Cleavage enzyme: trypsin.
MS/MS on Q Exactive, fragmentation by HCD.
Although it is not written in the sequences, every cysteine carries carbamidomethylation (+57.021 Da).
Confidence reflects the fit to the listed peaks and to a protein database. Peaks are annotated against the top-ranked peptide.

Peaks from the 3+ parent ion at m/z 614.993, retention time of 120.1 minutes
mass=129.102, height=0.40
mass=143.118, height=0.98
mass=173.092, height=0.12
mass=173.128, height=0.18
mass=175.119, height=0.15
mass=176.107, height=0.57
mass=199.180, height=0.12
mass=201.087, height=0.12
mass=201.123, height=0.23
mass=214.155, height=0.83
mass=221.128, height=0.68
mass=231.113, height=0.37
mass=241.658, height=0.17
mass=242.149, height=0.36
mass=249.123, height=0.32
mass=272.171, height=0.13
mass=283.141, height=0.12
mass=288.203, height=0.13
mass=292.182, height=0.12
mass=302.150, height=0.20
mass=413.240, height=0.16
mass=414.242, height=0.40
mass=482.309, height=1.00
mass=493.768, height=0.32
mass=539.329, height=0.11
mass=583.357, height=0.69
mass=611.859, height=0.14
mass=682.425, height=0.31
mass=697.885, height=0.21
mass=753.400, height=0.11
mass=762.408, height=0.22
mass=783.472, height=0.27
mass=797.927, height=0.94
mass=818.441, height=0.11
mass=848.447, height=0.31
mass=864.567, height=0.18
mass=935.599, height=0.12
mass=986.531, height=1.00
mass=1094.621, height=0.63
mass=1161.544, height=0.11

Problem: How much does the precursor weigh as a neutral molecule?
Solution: Using (m/z − 1.00728) × 3, the mass is 1841.957 Da.

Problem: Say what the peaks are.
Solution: 175.119 is y_1, 272.171 is y_2, 482.309 is y_4, 241.658 is y_4^2, 583.357 is y_5, 292.182 is y_5^2, 682.425 is y_6, 783.472 is y_7, 1094.621 is y_10, 611.859 is y_11^2, 697.885 is y_13^2, 762.408 is y_14^2, 797.927 is y_15^2, 848.447 is y_16^2, 249.123 is b_2, 1161.544 is b_11, 753.400 is y_14-H2O^2, 231.113 is b_2-H2O, 302.150 is b_3-H2O, 221.128 is a_2, 173.092 is internal TA, 173.128 is internal VT-CO, 201.087 is internal AE, 201.123 is internal VT

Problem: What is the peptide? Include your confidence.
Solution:
* FTAEGDKPDVTVTPIPR, probability 99%

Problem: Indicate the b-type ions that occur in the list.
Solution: b2 and b11.

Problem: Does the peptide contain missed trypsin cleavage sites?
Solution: None.

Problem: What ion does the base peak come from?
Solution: The signal at m/z 482.309 is annotated y_4: the last 4 residues (PIPR), charge 1+.